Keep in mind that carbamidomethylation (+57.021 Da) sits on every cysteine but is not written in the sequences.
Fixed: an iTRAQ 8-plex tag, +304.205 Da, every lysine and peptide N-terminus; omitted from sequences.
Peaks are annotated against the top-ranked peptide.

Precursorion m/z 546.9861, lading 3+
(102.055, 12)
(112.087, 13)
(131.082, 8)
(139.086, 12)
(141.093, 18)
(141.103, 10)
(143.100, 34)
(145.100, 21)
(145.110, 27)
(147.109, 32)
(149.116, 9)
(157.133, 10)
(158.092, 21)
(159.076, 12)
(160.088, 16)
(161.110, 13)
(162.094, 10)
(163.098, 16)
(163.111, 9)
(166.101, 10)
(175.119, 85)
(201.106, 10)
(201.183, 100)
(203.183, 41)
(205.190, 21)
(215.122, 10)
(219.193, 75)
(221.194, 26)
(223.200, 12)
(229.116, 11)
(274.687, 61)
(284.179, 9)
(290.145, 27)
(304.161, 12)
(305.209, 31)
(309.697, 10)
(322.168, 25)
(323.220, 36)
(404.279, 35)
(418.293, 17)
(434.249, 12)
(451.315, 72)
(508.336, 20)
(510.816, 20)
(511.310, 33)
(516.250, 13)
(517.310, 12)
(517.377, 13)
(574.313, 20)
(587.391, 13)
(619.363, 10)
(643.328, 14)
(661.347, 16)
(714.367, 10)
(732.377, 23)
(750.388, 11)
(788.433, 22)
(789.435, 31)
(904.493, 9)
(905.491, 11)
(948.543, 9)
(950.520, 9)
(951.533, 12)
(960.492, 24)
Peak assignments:
Imm-E 102.055
y2 2+ 274.687
y1 451.315
b3-H2O 574.313
b4-H2O 661.347
b5-H2O 732.377
b5 750.388
b7-H2O 960.492
Rank 1: TGESALDLPK (tentative, 60%)
Observed mass: 1637.936 Da

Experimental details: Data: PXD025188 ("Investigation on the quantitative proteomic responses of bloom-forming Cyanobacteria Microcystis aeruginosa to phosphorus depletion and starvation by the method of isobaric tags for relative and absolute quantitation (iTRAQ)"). The sample was prepared from Microcystis aeruginosa. Sample conditions: strain: FACHB-905; material: cells; medium: BG-11 with varied phosphorus; time: 7 days; mixed conditions: phosphorus 5.4 mg/L (2 replicates), 0.054 mg/L (3 replicates), 0 mg/L (3 replicates); fraction: SCX fraction 6. The sample was digested using trypsin. Note that the data were acquired on Q Exactive HF with HCD fragmentation.